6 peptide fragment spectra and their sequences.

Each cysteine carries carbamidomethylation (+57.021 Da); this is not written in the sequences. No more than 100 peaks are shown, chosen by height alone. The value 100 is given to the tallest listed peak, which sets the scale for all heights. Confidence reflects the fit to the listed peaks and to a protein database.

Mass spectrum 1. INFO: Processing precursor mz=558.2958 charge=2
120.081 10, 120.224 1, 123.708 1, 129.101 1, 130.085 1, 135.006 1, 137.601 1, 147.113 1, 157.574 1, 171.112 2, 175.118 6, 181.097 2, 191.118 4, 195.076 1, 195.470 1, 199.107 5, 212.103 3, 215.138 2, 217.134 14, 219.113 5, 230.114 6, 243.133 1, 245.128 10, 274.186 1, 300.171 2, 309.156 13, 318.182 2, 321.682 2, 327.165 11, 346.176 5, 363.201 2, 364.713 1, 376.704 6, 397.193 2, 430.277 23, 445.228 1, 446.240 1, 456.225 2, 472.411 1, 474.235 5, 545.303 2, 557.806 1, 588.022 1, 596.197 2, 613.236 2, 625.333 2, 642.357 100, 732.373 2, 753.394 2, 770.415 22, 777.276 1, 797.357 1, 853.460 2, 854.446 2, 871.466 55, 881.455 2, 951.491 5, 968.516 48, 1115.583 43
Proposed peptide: FPTQPDGVVR (confidence 0.99)
Peak identities: Imm-F 120.081, int(PT-CO) 171.112, y1+ 175.118, int(PT-H2O) 181.097, int(PT) 199.107, int(TQ-H2O) 212.103, a2+ 217.134, int(TQ) 230.114, b2+ 245.128, y2+ 274.186, int(PTQ-H2O) 309.156, a3+ 318.182, y6++ 321.682, int(PTQ) 327.165, b3+ 346.176, y7-H2O++ 376.704, y4+ 430.277, a4+ 446.240, b4-H2O+ 456.225, b4+ 474.235, y5+ 545.303, y6-NH3+ 625.333, y6+ 642.357, y7-NH3+ 753.394, y7+ 770.415, y8-H2O+ 853.460, y8+ 871.466, y9-NH3+ 951.491, y9+ 968.516, prec+ 1115.583

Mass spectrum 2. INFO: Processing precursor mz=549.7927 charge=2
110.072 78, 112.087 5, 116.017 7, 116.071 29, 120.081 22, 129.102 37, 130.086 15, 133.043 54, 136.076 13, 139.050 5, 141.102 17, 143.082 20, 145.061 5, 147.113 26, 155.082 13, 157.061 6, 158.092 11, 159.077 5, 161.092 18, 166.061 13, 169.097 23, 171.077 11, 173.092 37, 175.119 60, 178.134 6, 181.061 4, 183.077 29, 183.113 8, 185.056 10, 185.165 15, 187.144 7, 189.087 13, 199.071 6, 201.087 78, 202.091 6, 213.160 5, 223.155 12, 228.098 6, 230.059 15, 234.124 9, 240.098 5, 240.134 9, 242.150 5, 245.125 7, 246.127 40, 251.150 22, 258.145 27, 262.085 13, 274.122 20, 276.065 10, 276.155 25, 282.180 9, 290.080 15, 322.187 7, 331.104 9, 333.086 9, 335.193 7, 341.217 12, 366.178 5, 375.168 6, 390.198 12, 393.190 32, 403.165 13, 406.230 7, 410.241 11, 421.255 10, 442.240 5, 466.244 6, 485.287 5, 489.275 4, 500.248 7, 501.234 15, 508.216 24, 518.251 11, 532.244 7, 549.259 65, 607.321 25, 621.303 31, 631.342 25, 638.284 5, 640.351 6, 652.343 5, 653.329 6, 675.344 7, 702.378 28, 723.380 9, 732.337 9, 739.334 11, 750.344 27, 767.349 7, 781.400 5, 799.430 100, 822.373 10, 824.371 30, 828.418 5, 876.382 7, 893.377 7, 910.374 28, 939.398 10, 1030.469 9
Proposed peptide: EAVPALQNEK (confidence 0.99)
Peak identities: y1-H2O+ 129.102, y1-NH3+ 130.086, y1+ 147.113, a2+ 173.092, b2-H2O+ 183.077, b2+ 201.087, b2+ isotope 202.091, y2-H2O+ 258.145, y2+ 276.155, int(PAL) 282.180, y3+ 390.198, int(PALQ) 410.241, y4-H2O+ 500.248, y4-NH3+ 501.234, y5+ 631.342, int(PALQNE) 653.329, y6+ 702.378, y7+ 799.430

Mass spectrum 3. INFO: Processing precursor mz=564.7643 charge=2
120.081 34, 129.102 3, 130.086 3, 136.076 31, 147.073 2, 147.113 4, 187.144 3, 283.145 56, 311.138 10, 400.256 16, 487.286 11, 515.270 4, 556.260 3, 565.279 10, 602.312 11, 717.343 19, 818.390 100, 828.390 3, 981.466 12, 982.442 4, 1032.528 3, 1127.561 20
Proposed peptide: FYTDDSPGVK (confidence 0.99)
Peak identities: Imm-F 120.081, y1-H2O+ 129.102, y1-NH3+ 130.086, Imm-Y 136.076, y1+ 147.113, a2+ 283.145, b2+ 311.138, y4+ 400.256, y5+ 487.286, y6+ 602.312, y7+ 717.343, y8+ 818.390

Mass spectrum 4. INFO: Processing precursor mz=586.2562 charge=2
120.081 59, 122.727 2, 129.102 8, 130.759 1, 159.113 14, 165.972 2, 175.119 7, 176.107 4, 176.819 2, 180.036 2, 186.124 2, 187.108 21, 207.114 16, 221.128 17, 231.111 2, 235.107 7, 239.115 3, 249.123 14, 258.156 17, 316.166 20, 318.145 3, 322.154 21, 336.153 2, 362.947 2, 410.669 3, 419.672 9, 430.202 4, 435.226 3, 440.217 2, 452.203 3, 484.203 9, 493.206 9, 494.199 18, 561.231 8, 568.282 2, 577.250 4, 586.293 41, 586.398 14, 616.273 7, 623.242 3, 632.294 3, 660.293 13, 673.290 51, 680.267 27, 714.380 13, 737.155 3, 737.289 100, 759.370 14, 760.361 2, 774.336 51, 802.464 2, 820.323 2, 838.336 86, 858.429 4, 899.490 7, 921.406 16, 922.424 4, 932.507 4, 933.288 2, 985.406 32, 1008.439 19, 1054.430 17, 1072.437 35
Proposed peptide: VSFTGGEGDM(+15.99)R (confidence 0.99)
Peak identities: Imm-F 120.081, a2+ 159.113, y1+ 175.119, b2+ 187.108, int(SF-CO) 207.114, int(FT-CO) 221.128, int(FT-H2O) 231.111, int(SF) 235.107, int(FT) 249.123, y2-CH4SO+ 258.156, b3-H2O+ 316.166, int(SFT-H2O) 318.145, y2+ 322.154, int(SFT) 336.153, y8-H2O++ 410.669, y8++ 419.672, y4-CH4SO+ 430.202, b4+ 435.226, y9-H2O++ 484.203, y9++ 493.206, y4+ 494.199, prec-H2O++ 577.250, y6-CH4SO+ 616.273, y5+ 623.242, b7-H2O+ 660.293, y7-CH4SO+ 673.290, y6+ 680.267, y7+ 737.289, y8-CH4SO+ 774.336, y8-H2O+ 820.323, y8+ 838.336, y9-CH4SO+ 921.406, y9+ 985.406, y10-CH4SO+ 1008.439, y10-H2O+ 1054.430, y10+ 1072.437

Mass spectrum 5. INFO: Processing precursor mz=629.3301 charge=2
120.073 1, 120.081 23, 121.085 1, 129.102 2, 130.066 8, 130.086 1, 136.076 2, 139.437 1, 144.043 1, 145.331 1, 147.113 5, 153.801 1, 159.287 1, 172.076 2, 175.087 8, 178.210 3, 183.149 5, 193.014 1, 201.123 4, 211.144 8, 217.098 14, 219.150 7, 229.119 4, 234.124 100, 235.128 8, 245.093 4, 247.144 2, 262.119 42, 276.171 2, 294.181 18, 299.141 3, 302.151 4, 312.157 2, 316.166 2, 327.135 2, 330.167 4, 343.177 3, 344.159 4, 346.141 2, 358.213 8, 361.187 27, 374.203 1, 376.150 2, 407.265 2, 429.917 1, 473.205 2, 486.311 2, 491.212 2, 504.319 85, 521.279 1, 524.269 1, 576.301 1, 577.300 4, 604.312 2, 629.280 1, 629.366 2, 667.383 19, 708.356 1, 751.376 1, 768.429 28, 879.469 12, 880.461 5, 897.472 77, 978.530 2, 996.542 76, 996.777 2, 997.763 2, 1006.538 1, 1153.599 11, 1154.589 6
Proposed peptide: NFVETYPLFK (confidence 0.99)
Peak identities: Imm-F 120.081, Imm-F isotope 121.085, y1-H2O+ 129.102, y1-NH3+ 130.086, Imm-Y 136.076, y1+ 147.113, int(PL-CO) 183.149, int(VE-CO) 201.123, int(PL) 211.144, int(FV-CO) 219.150, int(VE) 229.119, a2+ 234.124, a2+ isotope 235.128, b2-NH3+ 245.093, int(FV) 247.144, b2+ 262.119, y2-H2O+ 276.171, y2+ 294.181, int(VET-H2O) 312.157, int(VET) 330.167, b3-H2O+ 343.177, b3-NH3+ 344.159, int(PLF) 358.213, b3+ 361.187, y3+ 407.265, b4-NH3+ 473.205, y4-H2O+ 486.311, int(ETYP) 491.212, y4+ 504.319, int(YPLF) 521.279, y5+ 667.383, y6+ 768.429, y7-H2O+ 879.469, y7+ 897.472, y8-H2O+ 978.530, y8+ 996.542

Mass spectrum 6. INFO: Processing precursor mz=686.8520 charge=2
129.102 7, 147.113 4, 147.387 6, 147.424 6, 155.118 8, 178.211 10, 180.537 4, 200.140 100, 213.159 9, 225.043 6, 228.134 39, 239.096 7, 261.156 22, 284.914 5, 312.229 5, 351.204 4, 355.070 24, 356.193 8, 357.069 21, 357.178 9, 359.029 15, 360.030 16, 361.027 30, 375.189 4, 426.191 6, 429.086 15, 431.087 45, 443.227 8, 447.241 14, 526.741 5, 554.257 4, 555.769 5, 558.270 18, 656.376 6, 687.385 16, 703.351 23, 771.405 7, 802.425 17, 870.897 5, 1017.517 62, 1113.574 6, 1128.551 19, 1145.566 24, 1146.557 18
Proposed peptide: NIQSQVQQWNK (confidence 0.99)
Peak identities: y1-H2O+ 129.102, y1+ 147.113, a2+ 200.140, b2+ 228.134, y2+ 261.156, b3+ 356.193, b4-NH3+ 426.191, b4+ 443.227, y3+ 447.241, b5-NH3+ 554.257, y4-NH3+ 558.270, y5+ 703.351, y6+ 802.425, y8+ 1017.517, y9-NH3+ 1128.551, y9+ 1145.566

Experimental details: The study's record names Spodoptera frugiperda and Trichoplusia ni. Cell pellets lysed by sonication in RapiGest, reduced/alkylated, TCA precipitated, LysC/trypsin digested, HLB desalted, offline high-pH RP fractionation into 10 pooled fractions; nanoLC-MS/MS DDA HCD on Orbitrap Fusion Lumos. Digestion protease: trypsin. Peaks come from MaxQuant's processed lists, in which most multiply charged fragments are given as 1+.